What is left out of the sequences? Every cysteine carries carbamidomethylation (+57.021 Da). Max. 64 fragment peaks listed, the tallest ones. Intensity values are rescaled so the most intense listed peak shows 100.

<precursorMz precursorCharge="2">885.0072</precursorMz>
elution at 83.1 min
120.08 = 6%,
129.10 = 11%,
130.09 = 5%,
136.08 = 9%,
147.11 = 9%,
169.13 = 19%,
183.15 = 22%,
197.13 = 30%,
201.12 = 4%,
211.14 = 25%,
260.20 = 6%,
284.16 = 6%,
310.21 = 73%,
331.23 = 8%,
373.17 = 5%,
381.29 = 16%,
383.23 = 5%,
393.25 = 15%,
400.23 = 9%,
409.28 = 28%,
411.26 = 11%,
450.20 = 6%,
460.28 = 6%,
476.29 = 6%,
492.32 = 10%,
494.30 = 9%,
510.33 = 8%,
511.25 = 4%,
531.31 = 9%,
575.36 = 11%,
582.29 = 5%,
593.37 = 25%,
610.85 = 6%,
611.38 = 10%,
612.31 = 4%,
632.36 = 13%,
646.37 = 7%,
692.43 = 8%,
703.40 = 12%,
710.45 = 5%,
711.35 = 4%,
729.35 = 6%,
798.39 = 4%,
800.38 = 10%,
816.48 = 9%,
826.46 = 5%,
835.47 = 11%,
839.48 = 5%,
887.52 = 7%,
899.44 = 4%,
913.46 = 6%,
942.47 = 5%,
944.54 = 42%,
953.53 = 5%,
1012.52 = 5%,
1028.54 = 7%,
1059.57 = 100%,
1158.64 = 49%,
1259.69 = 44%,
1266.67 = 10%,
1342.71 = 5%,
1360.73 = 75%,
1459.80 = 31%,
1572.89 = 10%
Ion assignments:
ion	m/z
y1-H2O	129.10
y1-NH3	130.09
y1	147.11
a2	169.13
int. PI-CO	183.15
b2	197.13
int. VT	201.12
int. PI	211.14
y2	260.20
b3	310.21
y3	331.23
int. TVN[Deamidated]G	373.17
a4	381.29
b4	409.28
int. PIVT	411.26
y4	460.28
b5-H2O	492.32
b5	510.33
y5	531.31
b6-H2O	593.37
b6	611.38
y6	632.36
b7-H2O	692.43
y7	703.40
b7	710.45
y8	816.48
y17-H2O++	826.46
y17++	835.47
y9	887.52
y10	944.54
b10	953.53
y11	1059.57
y12	1158.64
y13	1259.69
y14-H2O	1342.71
y14	1360.73
y15	1459.80
y16	1572.89
Putative IDs:
1) VPIVTTVN[Deamidated]GALATAEAIK (99%)
Chemical formula: C79H137N19O26; Theoretical neutral mass: 1767.9982 Da; Error: +0.9 ppm; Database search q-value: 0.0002; Protein: Carbamoyl phosphate synthase arginine-specific large chain, chloroplastic (KIW84_057661, A0A9D5AP59); Order taken from the database: none

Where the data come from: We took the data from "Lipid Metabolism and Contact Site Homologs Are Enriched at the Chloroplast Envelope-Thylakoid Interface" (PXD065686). The sample material stems from Lathyrus oleraceus. The sample: material: chloroplast membrane fraction; extract: sucrose gradient membrane fraction, in-gel tryptic digest. The proteins had been digested by trypsin. The instrument was Orbitrap Eclipse.